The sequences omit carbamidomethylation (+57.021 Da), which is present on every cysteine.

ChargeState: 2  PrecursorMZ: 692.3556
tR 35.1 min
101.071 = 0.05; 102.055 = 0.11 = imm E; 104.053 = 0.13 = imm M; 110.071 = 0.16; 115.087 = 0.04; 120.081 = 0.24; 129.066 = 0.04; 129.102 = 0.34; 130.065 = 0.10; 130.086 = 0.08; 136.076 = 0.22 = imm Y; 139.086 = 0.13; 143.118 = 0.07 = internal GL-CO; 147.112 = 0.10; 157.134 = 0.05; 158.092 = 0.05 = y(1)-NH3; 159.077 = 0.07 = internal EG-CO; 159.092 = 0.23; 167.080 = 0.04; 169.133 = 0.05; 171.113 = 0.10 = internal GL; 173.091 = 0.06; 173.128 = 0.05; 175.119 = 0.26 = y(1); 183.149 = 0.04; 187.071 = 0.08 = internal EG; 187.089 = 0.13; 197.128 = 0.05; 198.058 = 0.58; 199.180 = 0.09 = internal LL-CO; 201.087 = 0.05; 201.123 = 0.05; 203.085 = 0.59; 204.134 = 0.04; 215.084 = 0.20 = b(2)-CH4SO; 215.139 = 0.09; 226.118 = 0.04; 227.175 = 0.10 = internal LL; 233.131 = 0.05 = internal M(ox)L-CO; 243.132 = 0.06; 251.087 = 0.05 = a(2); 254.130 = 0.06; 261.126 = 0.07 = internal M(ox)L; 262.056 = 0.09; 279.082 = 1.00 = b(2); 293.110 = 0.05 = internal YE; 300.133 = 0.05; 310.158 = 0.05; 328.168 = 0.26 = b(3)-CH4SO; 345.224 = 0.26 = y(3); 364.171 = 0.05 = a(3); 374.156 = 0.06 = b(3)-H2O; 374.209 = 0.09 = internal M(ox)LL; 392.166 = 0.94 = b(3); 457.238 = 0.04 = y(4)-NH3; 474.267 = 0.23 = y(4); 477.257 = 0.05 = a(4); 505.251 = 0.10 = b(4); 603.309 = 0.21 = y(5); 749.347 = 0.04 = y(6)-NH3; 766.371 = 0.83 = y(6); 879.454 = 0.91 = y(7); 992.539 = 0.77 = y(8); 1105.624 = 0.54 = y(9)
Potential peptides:
* MM(ox)LLLYEEGLR | 0.75
* M(ox)MLLLYEEGLR | 0.20
These differ only in where the modification sits.
Protein: Tyrosyl-DNA phosphodiesterase 1 (TDP1, Q9NUW8)
Position in protein: 266-276
Neutral mass: 1382.697 Da

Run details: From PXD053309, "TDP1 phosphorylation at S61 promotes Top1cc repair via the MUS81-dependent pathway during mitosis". Material from Homo sapiens was analysed. The enzyme used for digestion was trypsin. The spectra come from Q Exactive, and fragmentation was by HCD.